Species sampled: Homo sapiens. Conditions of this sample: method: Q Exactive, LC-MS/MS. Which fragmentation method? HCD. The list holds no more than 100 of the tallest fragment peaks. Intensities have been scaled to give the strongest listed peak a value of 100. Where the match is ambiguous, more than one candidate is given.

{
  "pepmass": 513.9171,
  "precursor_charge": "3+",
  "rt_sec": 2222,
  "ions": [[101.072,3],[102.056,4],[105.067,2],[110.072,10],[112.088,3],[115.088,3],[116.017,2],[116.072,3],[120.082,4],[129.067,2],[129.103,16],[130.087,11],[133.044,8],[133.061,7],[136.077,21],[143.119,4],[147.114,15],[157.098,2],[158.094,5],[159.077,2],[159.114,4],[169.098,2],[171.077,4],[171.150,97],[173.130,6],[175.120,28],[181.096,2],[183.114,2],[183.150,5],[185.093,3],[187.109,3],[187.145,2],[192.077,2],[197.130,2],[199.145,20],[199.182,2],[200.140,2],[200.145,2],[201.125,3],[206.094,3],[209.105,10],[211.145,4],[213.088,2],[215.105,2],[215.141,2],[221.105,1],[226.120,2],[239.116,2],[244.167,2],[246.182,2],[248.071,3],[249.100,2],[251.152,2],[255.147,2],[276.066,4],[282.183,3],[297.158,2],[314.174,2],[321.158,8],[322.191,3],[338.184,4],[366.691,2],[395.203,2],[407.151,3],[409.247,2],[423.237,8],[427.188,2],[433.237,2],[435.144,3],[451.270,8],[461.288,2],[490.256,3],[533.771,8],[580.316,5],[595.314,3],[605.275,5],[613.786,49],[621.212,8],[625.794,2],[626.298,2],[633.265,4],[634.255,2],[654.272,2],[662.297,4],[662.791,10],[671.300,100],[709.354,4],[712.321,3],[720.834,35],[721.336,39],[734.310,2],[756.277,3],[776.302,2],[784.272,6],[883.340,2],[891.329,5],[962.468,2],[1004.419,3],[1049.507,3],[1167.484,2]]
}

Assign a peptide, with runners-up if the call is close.
VVDC[Carbamidomethyl]SNREEIYR
Estimated probability: 99%

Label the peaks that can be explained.
y1 = 175.120; y2 = 338.184; y3 = 451.270; y4 = 580.316; y5 = 709.354; y6²⁺ = 433.237; y7²⁺ = 490.256; y8²⁺ = 533.771; y9²⁺ = 613.786; y10²⁺ = 671.300; y11²⁺ = 720.834; b2 = 199.145; b3 = 314.174; y1-NH3 = 158.094; y2-NH3 = 321.158; y7-NH3 = 962.468; y8-NH3 = 1049.507; y9-NH3²⁺ = 605.275; y10-H2O²⁺ = 662.297; y10-NH3²⁺ = 662.791; y11-NH3²⁺ = 712.321; a2 = 171.150; VD-CO internal = 187.109; VD internal = 215.105; C[Carbamidomethyl]S internal = 248.071; DC[Carbamidomethyl] internal = 276.066; imm. E = 102.056; imm. R-NH3 = 112.088; imm. C(cam) = 133.044; imm. Y = 136.077; y11²⁺+i = 721.336

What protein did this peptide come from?
17-beta-hydroxysteroid dehydrogenase 13 (HSD17B13, Q7Z5P4), residues 91 to 102.

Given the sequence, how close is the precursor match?
That is an error of +9.6 ppm, since the calculated m/z is 513.9122.

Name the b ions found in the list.
b2 and b3.